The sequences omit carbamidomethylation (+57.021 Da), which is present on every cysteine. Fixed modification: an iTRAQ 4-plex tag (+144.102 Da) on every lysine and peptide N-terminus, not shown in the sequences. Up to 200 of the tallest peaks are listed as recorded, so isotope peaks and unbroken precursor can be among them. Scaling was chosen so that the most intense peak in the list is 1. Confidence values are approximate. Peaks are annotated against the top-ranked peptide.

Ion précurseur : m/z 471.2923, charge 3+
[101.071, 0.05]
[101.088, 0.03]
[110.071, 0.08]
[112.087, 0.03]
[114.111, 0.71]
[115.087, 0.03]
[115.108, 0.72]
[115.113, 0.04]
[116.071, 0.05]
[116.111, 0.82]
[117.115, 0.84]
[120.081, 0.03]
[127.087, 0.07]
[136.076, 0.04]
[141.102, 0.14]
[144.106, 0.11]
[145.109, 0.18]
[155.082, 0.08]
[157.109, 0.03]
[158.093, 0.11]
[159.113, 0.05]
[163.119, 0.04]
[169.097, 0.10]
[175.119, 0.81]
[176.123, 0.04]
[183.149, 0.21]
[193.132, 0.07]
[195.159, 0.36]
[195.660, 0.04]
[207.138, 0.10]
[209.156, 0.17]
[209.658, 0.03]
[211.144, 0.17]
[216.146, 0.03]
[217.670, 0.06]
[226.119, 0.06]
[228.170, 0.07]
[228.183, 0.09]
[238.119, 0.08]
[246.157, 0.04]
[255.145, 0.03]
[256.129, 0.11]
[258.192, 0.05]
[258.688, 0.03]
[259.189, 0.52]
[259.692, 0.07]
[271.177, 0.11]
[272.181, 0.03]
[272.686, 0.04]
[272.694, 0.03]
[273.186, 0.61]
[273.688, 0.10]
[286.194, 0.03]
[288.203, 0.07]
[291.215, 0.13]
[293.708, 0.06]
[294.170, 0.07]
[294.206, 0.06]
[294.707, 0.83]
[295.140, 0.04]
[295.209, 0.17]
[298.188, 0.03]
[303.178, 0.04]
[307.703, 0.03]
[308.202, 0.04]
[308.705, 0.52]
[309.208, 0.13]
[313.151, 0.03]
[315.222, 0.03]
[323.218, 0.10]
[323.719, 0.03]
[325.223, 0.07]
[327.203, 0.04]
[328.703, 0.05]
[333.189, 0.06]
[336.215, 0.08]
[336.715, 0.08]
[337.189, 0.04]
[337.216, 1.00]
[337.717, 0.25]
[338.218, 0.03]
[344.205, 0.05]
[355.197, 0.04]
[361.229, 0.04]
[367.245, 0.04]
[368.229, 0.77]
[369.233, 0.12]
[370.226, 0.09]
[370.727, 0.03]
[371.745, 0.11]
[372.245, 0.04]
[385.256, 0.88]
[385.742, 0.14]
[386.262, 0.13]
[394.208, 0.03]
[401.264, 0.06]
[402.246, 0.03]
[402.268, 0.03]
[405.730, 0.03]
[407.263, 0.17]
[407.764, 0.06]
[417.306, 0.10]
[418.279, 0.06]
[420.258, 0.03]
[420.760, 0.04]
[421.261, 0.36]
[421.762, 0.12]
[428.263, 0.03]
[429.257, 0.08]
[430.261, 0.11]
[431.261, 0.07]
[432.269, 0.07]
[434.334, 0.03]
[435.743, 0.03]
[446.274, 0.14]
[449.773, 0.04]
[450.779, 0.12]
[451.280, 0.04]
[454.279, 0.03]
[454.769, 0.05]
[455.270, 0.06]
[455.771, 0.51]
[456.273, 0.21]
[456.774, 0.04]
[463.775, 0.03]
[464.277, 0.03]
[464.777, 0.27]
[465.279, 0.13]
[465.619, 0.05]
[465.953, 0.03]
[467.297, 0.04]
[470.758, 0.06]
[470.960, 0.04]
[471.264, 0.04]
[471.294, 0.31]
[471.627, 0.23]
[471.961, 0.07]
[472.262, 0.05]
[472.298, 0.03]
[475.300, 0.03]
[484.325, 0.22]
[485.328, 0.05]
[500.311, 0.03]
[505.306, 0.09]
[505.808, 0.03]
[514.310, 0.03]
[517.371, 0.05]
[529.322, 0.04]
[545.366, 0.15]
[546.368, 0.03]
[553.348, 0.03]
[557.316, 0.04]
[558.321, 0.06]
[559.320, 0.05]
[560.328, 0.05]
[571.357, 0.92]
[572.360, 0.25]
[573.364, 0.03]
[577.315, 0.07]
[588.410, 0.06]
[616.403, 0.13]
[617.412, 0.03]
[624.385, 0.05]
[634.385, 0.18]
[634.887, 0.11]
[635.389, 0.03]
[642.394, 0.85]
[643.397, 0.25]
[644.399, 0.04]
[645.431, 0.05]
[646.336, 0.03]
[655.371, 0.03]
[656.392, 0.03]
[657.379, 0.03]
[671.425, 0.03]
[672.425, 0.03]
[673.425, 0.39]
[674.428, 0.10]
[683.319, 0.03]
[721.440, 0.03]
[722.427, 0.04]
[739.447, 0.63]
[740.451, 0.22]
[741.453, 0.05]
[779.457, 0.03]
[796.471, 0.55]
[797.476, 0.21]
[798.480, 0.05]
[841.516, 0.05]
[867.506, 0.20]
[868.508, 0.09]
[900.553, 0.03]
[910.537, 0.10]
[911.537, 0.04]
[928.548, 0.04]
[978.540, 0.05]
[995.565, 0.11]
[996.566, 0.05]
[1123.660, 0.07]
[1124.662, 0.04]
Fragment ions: 101.07 is imm(Q) | 112.09 is imm(R-17) | 114.11 is reporter ion | 115.11 is reporter ion | 115.11 is reporter ion | 116.11 is reporter ion | 117.12 is reporter ion | 127.09 is internal-GP-28 | 141.10 is internal-PA-28 | 145.11 is whole tag | 155.08 is internal-GP | 157.11 is y1-18 | 158.09 is y1-17 | 169.10 is internal-PA | 175.12 is y1 | 176.12 is y1 13C | 183.15 is internal-PL-28 | 193.13 is y3^2+ | 209.16 is b1^2+ | 209.66 is b1^2+ 13C | 211.14 is internal-PL | 226.12 is internal-AGP | 238.12 is internal-PAS-18 | 256.13 is internal-PAS | 271.18 is y2-17 | 272.18 is y2-17 13C | 273.19 is b2^2+ | 273.69 is b2^2+ 13C | 288.20 is y2 | 308.71 is b3^2+ | 309.21 is b3^2+ 13C | 313.15 is internal-GPAS | 328.70 is b4-17^2+ | 337.22 is b4^2+ | 337.72 is b4^2+ 13C | 338.22 is b4^2+ 13C2 | 355.20 is internal-PASV | 367.25 is y3-18 | 368.23 is y3-17 | 369.23 is y3-17 13C | 370.23 is y7^2+ | 370.73 is y7^2+ 13C | 385.26 is y3 | 385.74 is b5^2+ | 386.26 is y3 13C | 417.31 is b1 | 421.26 is b6^2+ | 421.76 is b6^2+ 13C | 455.77 is b7-18^2+ | 456.27 is b7-18^2+ 13C | 456.77 is b7-18^2+ 13C2 | 464.78 is b7^2+ | 465.28 is b7^2+ 13C | 467.30 is y4-17 | 471.29 is prec^3+ | 471.63 is prec^3+ 13C | 471.96 is prec^3+ 13C2 | 472.30 is prec^3+ 13C3 | 484.33 is y4 | 485.33 is y4 13C | 505.31 is b8-18^2+ | 505.81 is b8-18^2+ 13C | 514.31 is b8^2+ | 517.37 is a2 | 545.37 is b2 | 546.37 is b2 13C | 553.35 is y5-18 | 571.36 is y5 | 572.36 is y5 13C | 573.36 is y5 13C2 | 588.41 is a3 | 616.40 is b3 | 617.41 is b3 13C | 624.39 is y6-18 | 642.39 is y6 | 643.40 is y6 13C | 644.40 is y6 13C2 | 645.43 is a4 | 656.39 is b4-17 | 673.43 is b4 | 674.43 is b4 13C | 721.44 is y7-18 | 722.43 is y7-17 | 739.45 is y7 | 740.45 is y7 13C | 741.45 is y7 13C2 | 796.47 is y8 | 797.48 is y8 13C | 798.48 is y8 13C2 | 841.52 is b6 | 867.51 is y9 | 868.51 is y9 13C | 900.55 is a7 | 910.54 is b7-18 | 911.54 is b7-18 13C | 928.55 is b7 | 978.54 is y10-17 | 995.57 is y10 | 996.57 is y10 13C
Call: KQAGPASVPLR
How sure: 99%
Mods: only the fixed ones; Elemental formula: C57[13C]6H110N18[15N]2O16; Explained intensity: 74%; Bond coverage: 10 of 10; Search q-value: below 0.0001; Organism: Mus musculus; Precursor neutral mass: 1410.855 Da

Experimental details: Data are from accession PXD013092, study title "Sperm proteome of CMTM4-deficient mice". Sample species: Mus musculus. Sample conditions: material: sperm; itraq mix: Cmtm4 knockout and wild type. enzyme=trypsin. The instrument was Q Exactive.